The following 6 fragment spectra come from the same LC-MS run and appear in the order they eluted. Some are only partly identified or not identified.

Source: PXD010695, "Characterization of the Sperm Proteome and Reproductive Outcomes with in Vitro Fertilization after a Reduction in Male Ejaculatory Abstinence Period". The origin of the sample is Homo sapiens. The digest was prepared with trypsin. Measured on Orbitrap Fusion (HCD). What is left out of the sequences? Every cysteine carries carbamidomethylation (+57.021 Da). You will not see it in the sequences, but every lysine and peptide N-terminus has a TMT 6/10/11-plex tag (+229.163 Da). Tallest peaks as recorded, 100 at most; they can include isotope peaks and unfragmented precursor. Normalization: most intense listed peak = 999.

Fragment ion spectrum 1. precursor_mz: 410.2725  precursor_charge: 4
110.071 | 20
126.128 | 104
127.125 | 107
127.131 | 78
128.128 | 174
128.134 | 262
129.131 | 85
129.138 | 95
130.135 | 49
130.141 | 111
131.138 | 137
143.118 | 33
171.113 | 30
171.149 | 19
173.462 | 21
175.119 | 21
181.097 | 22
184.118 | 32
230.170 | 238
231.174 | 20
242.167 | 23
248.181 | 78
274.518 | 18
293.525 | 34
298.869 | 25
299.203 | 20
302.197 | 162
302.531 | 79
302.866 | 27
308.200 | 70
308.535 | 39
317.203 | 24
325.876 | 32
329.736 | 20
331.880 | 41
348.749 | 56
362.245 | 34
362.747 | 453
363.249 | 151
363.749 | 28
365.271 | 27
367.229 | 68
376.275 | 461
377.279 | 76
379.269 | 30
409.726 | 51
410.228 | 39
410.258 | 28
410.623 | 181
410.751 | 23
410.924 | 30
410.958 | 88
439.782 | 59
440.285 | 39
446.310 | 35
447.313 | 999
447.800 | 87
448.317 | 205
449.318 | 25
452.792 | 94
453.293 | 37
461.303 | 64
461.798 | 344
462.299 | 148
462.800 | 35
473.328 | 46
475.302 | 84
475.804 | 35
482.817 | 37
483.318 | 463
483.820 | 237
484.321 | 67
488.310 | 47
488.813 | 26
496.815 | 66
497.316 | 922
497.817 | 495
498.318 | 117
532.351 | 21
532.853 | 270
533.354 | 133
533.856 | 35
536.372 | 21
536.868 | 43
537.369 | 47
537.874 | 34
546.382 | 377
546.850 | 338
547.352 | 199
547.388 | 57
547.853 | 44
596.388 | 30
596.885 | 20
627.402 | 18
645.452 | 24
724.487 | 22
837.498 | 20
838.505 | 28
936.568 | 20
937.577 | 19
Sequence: HKPTAVVAK
Assignment confidence: firm, 99%
Calculated monoisotopic mass: 1637.0597 Da
Species: Homo sapiens
Observed mass: 1637.061 Da
Matched peaks: 376.275 -> y1 | 447.313 -> y2 | 546.382 -> y3 | 645.452 -> y4 | 367.229 -> b1 | 184.118 -> b1(2+) | 724.487 -> b2 | 362.747 -> b2(2+) | 242.167 -> b2(3+) | 274.518 -> b3(3+) | 461.798 -> b4(2+) | 308.200 -> b4(3+) | 497.316 -> b5(2+) | 331.880 -> b5(3+) | 546.850 -> b6(2+) | 596.388 -> b7(2+) | 452.792 -> b4-18(2+) | 488.310 -> b5-18(2+) | 143.118 -> internal AV-28 | 171.113 -> internal AV | 627.402 -> internal KPTA | 110.071 -> imm(H) | 230.170 -> tag ion | 126.128 -> tag reporter | 127.125 -> tag reporter | 127.131 -> tag reporter | 128.128 -> tag reporter | 128.134 -> tag reporter | 129.131 -> tag reporter | 129.138 -> tag reporter | 130.135 -> tag reporter | 130.141 -> tag reporter | 131.138 -> tag reporter | 231.174 -> tag ion+i | 308.535 -> b4(3+)+i | 363.249 -> b2(2+)+i | 363.749 -> b2(2+)+2i | 377.279 -> y1+i | 448.317 -> y2+i | 449.318 -> y2+2i | 453.293 -> b4-18(2+)+i | 462.299 -> b4(2+)+i | 462.800 -> b4(2+)+2i | 488.813 -> b5-18(2+)+i | 497.817 -> b5(2+)+i | 498.318 -> b5(2+)+2i | 547.352 -> b6(2+)+i | 547.388 -> y3+i | 547.853 -> b6(2+)+2i | 596.885 -> b7(2+)+i

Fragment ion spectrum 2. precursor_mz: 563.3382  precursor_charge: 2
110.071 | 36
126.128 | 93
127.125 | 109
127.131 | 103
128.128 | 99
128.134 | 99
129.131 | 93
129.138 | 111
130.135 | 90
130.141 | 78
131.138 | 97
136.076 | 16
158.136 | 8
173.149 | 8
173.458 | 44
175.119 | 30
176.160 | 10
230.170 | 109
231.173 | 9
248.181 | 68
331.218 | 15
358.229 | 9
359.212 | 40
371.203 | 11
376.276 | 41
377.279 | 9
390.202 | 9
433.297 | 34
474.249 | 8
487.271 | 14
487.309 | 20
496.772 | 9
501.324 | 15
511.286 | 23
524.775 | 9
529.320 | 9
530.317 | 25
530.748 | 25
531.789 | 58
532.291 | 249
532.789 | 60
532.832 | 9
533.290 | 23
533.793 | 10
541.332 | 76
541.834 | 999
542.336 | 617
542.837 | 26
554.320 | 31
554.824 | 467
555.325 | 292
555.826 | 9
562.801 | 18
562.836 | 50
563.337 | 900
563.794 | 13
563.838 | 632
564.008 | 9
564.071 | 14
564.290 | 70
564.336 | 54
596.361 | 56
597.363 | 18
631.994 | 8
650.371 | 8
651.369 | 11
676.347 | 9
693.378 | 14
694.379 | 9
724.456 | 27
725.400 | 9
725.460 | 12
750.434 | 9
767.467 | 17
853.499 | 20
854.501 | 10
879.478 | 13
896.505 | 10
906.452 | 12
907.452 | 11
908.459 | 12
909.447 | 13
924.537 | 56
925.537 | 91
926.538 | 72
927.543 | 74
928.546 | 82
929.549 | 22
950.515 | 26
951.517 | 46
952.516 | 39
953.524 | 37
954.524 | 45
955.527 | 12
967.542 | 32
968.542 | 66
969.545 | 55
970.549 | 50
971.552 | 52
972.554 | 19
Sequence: not identified
Observed mass: 1124.662 Da

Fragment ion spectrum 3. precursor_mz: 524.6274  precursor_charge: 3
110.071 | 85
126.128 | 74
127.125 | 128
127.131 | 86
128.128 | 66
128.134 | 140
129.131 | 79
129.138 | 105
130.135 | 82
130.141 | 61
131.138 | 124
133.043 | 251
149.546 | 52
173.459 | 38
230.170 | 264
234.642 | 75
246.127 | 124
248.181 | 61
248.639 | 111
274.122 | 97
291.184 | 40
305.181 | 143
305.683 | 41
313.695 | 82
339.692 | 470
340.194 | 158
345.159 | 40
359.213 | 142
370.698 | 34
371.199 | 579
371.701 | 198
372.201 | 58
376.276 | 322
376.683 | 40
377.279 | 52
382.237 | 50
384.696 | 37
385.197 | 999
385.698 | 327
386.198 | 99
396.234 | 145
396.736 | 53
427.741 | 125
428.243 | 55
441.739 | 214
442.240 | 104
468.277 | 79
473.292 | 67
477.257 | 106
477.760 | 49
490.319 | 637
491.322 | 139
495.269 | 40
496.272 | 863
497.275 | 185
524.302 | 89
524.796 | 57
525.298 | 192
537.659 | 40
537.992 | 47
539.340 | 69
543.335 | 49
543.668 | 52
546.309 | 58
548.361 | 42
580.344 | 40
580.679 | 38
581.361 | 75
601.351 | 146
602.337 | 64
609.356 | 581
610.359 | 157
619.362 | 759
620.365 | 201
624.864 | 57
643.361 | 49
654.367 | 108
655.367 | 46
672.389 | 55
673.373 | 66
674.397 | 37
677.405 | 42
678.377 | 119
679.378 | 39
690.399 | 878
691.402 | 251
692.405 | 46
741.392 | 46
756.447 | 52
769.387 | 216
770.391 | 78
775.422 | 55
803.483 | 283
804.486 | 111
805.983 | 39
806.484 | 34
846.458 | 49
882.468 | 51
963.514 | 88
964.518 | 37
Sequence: EHLCLAENK
Assignment confidence: firm, 99%
Calculated monoisotopic mass: 1570.8543 Da
Species: Homo sapiens
Observed mass: 1570.860 Da
Matched peaks: 376.276 -> y1 | 490.319 -> y2 | 619.362 -> y3 | 690.399 -> y4 | 803.483 -> y5 | 963.514 -> y6 | 359.213 -> b1 | 496.272 -> b2 | 248.639 -> b2(2+) | 609.356 -> b3 | 305.181 -> b3(2+) | 769.387 -> b4 | 385.197 -> b4(2+) | 882.468 -> b5 | 441.739 -> b5(2+) | 477.257 -> b6(2+) | 473.292 -> y2-17 | 601.351 -> y3-18 | 602.337 -> y3-17 | 672.389 -> y4-18 | 673.373 -> y4-17 | 468.277 -> a2 | 581.361 -> a3 | 741.392 -> a4 | 246.127 -> internal LC-28 | 274.122 -> internal LC | 345.159 -> internal CLA | 110.071 -> imm(H) | 133.043 -> imm(C(cam)) | 230.170 -> tag ion | 126.128 -> tag reporter | 127.125 -> tag reporter | 127.131 -> tag reporter | 128.128 -> tag reporter | 128.134 -> tag reporter | 129.131 -> tag reporter | 129.138 -> tag reporter | 130.135 -> tag reporter | 130.141 -> tag reporter | 131.138 -> tag reporter | 305.683 -> b3(2+)+i | 377.279 -> y1+i | 385.698 -> b4(2+)+i | 386.198 -> b4(2+)+2i | 442.240 -> b5(2+)+i | 477.760 -> b6(2+)+i | 491.322 -> y2+i | 497.275 -> b2+i | 610.359 -> b3+i | 620.365 -> y3+i | 691.402 -> y4+i | 692.405 -> y4+2i | 770.391 -> b4+i | 804.486 -> y5+i | 964.518 -> y6+i

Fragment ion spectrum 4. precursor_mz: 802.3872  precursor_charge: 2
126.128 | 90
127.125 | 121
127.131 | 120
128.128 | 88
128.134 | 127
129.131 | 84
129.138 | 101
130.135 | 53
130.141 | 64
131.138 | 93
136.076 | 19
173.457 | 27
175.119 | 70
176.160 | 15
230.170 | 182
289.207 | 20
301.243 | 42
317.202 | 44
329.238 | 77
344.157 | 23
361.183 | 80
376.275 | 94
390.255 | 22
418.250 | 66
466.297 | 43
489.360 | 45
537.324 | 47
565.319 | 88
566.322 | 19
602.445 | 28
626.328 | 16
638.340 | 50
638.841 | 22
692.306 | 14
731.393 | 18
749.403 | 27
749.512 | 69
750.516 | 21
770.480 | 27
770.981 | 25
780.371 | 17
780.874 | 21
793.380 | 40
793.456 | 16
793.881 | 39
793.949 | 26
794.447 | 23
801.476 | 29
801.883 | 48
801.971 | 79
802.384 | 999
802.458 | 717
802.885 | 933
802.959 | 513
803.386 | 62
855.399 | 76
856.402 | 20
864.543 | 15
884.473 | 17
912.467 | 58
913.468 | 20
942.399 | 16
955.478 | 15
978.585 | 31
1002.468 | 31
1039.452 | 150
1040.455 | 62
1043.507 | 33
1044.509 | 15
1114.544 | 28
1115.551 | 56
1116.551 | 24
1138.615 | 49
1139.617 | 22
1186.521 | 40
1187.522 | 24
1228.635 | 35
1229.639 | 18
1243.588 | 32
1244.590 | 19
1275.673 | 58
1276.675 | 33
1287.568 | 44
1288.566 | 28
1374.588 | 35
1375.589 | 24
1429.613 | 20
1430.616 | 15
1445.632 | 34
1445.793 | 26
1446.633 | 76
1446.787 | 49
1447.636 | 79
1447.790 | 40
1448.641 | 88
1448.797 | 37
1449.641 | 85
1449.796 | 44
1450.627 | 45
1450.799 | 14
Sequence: STFPSYMAEGER
Assignment confidence: firm, 99%
Calculated monoisotopic mass: 1602.7551 Da
Species: Homo sapiens
Observed mass: 1602.760 Da
Matched peaks: 175.119 -> y1 | 361.183 -> y3 | 692.306 -> y6 | 942.399 -> y8 | 1039.452 -> y9 | 1186.521 -> y10 | 1287.568 -> y11 | 317.202 -> b1 | 418.250 -> b2 | 565.319 -> b3 | 749.403 -> b5 | 912.467 -> b6 | 1043.507 -> b7 | 1114.544 -> b8 | 1243.588 -> b9 | 344.157 -> y3-17 | 731.393 -> b5-18 | 289.207 -> a1 | 390.255 -> a2 | 537.324 -> a3 | 884.473 -> a6 | 793.380 -> precursor-18(2+) | 802.384 -> precursor(2+) | 136.076 -> imm(Y) | 230.170 -> tag ion | 126.128 -> tag reporter | 127.125 -> tag reporter | 127.131 -> tag reporter | 128.128 -> tag reporter | 128.134 -> tag reporter | 129.131 -> tag reporter | 129.138 -> tag reporter | 130.135 -> tag reporter | 130.141 -> tag reporter | 131.138 -> tag reporter | 566.322 -> b3+i | 793.881 -> precursor-18(2+)+i | 802.885 -> precursor(2+)+i | 803.386 -> precursor(2+)+2i | 913.468 -> b6+i | 1040.455 -> y9+i | 1044.509 -> b7+i | 1187.522 -> y10+i | 1244.590 -> b9+i | 1288.566 -> y11+i
Probably co-isolated: VHCNDFLIK (2+), giving 376.275 -> y1 | 466.297 -> b2 | 489.360 -> y2 | 602.445 -> y3 | 626.328 -> b3 | 749.512 -> y4 | 855.399 -> b5 | 864.543 -> y5 | 978.585 -> y6 | 1002.468 -> b6 | 1115.551 -> b7 | 1138.615 -> y7 | 1228.635 -> b8 | 1275.673 -> y8

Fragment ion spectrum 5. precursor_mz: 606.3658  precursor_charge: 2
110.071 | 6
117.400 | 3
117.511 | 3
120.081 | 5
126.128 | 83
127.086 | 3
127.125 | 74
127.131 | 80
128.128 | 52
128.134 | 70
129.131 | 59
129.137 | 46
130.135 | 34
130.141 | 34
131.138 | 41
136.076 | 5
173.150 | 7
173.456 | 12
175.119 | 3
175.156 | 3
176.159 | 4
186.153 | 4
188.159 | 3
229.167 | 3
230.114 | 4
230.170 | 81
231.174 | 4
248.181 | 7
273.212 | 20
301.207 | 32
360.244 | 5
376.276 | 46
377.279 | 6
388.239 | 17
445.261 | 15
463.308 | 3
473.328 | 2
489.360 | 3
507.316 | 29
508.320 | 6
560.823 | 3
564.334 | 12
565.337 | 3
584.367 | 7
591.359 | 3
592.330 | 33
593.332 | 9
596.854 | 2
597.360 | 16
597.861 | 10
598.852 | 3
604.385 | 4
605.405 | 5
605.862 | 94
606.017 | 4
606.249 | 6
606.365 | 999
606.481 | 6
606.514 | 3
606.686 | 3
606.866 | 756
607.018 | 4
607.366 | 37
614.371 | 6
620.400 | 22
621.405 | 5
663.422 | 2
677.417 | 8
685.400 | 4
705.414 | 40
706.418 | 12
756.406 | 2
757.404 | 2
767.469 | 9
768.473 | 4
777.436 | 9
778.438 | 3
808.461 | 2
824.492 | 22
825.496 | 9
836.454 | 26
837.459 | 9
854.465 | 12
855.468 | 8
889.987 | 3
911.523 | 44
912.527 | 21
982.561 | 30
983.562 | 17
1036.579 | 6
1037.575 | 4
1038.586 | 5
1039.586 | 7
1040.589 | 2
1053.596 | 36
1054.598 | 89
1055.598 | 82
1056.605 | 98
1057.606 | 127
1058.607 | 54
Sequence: ASGFLMK
Assignment confidence: firm, 99%
Calculated monoisotopic mass: 1210.7150 Da
Species: Homo sapiens
Observed mass: 1210.717 Da
Matched peaks: 376.276 -> y1 | 507.316 -> y2 | 620.400 -> y3 | 767.469 -> y4 | 824.492 -> y5 | 911.523 -> y6 | 301.207 -> b1 | 388.239 -> b2 | 445.261 -> b3 | 592.330 -> b4 | 705.414 -> b5 | 836.454 -> b6 | 273.212 -> a1 | 360.244 -> a2 | 564.334 -> a4 | 677.417 -> a5 | 808.461 -> a6 | 597.360 -> precursor-18(2+) | 606.365 -> precursor(2+) | 120.081 -> imm(F) | 230.170 -> tag ion | 126.128 -> tag reporter | 127.125 -> tag reporter | 127.131 -> tag reporter | 128.128 -> tag reporter | 128.134 -> tag reporter | 129.131 -> tag reporter | 129.137 -> tag reporter | 130.135 -> tag reporter | 130.141 -> tag reporter | 131.138 -> tag reporter | 231.174 -> tag ion+i | 377.279 -> y1+i | 508.320 -> y2+i | 565.337 -> a4+i | 593.332 -> b4+i | 597.861 -> precursor-18(2+)+i | 621.405 -> y3+i | 706.418 -> b5+i | 768.473 -> y4+i | 825.496 -> y5+i | 837.459 -> b6+i | 912.527 -> y6+i

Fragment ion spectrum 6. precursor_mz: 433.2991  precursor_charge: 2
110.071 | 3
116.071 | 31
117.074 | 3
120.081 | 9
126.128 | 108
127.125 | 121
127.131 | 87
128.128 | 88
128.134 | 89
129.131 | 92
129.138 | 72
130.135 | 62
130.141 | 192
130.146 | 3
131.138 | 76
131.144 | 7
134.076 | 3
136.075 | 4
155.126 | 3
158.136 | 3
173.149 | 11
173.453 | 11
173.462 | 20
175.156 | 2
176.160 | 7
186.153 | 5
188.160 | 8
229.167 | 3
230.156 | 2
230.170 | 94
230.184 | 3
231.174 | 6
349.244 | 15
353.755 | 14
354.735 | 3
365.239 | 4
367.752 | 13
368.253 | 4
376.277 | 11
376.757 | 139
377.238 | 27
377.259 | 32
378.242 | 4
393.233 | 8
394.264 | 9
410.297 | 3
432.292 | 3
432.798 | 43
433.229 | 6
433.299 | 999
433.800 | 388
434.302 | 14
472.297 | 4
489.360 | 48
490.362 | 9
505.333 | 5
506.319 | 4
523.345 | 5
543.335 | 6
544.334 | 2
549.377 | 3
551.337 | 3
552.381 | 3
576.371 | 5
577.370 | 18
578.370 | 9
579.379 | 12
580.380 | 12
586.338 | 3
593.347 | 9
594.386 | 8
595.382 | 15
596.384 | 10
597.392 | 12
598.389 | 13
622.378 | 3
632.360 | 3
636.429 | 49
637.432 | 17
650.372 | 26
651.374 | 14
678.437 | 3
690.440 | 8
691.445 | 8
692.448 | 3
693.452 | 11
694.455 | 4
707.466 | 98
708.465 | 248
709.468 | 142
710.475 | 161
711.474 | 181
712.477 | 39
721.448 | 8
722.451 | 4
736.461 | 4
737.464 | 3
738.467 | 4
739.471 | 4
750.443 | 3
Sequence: unassigned
Observed mass: 864.584 Da